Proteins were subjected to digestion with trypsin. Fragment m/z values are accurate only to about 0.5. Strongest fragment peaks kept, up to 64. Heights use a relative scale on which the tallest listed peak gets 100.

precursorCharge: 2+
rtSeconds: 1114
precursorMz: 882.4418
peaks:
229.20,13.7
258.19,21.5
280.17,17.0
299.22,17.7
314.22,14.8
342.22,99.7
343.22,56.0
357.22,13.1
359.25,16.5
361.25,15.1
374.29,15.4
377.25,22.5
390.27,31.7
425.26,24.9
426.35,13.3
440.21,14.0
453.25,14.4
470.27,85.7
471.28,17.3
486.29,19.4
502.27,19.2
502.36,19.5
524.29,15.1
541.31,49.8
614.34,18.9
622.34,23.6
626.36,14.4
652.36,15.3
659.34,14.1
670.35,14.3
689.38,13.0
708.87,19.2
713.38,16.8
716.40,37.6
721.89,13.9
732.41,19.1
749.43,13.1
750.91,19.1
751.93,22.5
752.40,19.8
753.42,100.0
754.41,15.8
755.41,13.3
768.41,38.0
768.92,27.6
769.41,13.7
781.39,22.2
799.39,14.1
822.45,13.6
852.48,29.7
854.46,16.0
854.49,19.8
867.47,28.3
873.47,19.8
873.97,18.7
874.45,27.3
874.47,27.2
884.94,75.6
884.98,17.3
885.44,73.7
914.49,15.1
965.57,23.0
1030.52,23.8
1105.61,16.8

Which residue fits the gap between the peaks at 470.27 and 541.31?
The residue mass of alanine (A) is 71.04, which matches the gap of 71.04.

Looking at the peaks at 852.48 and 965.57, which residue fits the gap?
Measured gap 113.09 versus residue mass 113.08: a match to leucine or isoleucine (L/I).

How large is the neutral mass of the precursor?
1762.869 Da [(m/z − 1.00728) × 2].

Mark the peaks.
390.27 = y4 | 753.42 = y7 | 852.48 = y8 | 965.57 = y9 | 768.41 = y14++ | 342.22 = b3 | 470.27 = b4 | 541.31 = b5 | 670.35 = b6 | 799.39 = b7 | 453.25 = b4-NH3 | 524.29 = b5-NH3 | 652.36 = b6-H2O | 781.39 = b7-H2O | 314.22 = a3 | 229.20 = b2 or y2-NH3 | 873.47 = precursor-H2O++ | 471.28 = b4 M+1 | 754.41 = y7 M+1

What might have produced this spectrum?
NNIQAEELVEFSSGVK (very strong)

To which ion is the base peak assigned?
The ion at m/z 753.42 is y7, corresponding to the last 7 residues (EFSSGVK), charge 1+.